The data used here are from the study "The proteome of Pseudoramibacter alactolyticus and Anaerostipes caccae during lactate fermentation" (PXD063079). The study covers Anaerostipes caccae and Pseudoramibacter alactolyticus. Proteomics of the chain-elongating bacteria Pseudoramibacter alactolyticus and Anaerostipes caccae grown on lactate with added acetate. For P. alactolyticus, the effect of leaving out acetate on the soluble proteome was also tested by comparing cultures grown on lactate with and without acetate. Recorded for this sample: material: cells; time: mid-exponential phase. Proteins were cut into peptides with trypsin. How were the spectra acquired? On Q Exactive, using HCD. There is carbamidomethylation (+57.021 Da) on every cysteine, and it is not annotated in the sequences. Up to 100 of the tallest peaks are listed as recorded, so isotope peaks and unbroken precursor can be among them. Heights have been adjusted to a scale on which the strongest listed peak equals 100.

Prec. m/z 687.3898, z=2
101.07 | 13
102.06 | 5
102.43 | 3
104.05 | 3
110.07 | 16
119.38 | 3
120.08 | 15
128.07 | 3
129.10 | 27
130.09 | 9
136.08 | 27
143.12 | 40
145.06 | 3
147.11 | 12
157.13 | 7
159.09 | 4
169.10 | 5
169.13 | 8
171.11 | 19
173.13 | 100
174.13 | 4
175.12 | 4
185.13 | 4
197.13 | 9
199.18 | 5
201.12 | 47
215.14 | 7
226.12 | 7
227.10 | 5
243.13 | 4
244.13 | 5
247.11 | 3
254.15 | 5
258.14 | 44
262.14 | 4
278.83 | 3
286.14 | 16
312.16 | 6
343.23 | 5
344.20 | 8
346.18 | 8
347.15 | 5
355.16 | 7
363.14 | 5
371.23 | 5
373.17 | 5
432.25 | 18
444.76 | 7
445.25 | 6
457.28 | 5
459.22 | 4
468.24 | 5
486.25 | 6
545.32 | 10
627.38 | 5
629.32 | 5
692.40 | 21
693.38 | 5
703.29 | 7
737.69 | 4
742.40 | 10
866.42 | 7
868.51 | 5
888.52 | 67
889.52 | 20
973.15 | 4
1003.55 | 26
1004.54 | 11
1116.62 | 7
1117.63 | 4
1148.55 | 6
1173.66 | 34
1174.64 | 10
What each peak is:
y1 +K 147.11
y2 +D 262.14
y4 +GI 432.25
y5 +L 545.32
y6 +F 692.40
y8 +PV 888.52
y8++ 444.76
y9 +D 1003.55
y10 +L 1116.62
y11 +G 1173.66
b2 +SL 201.12
b3 +G 258.14
b4 +L 371.23
b5 +D 486.25
y1-H2O 129.10
y1-NH3 130.09
y2-H2O 244.13
b5-H2O 468.24
a2 173.13
a4 343.23
internal-LG-CO 143.12
internal-PV-CO 169.13
internal-LG 171.11
internal-PV 197.13
internal-GLD 286.14
internal-DPV 312.16
internal-PVF 344.20
internal-PVFL 457.28
internal-DPVF 459.22
immonium F 120.08
a2 M+1 174.13
y8 M+1 889.52
Peptide call: SLGLDPVFLGIDK - 0.99
Modified residues: none
Precursor mass error: +3.5 ppm
Species: Anaerostipes caccae
Neutral mass: 1372.765 Da
Stretches of unproven order: S1-L2, P6-V7, G10-I11